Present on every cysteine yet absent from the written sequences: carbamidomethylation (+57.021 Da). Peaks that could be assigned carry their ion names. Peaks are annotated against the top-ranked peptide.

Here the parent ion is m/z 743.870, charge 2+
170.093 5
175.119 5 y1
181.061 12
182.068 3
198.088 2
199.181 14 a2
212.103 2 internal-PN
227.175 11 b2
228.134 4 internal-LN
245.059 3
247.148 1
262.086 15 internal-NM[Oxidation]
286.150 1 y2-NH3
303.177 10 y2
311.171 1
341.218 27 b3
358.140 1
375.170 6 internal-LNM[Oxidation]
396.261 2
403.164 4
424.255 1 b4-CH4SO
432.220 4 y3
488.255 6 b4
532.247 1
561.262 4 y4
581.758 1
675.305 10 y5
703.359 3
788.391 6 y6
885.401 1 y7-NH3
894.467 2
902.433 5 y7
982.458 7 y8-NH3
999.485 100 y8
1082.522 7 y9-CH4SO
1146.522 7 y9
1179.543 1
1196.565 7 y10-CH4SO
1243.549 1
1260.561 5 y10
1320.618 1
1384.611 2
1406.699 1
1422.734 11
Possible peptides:
- ILNM[Oxidation]PNLNEEQR: 0.99
Modifications: oxidation on M4; Cleavages seen: 10 of 11; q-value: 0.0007; Protein: Immunoglobulin G-binding protein A (spa, P38507); Protein's organism: Staphylococcus aureus; Observed mass: 1485.725 Da

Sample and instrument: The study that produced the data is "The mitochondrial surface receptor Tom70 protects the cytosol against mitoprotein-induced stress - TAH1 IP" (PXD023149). Taxon: Saccharomyces cerevisiae. The study examines how the mitochondrial outer membrane receptor Tom70 recruits cytosolic chaperones and protects the cytosol from mitochondrial precursor stress. This dataset is a GFP-Trap co-immunoprecipitation of a Tah1-related bait from yeast lysates analysed by LC-MS/MS to identify interaction partners. Recorded for this sample: material: cell lysate; extract: GFP-Trap immunoprecipitate. The protease here was trypsin. Spectrometer: Q Exactive HF. Peaks come from MaxQuant's processed lists, in which most multiply charged fragments are given as 1+.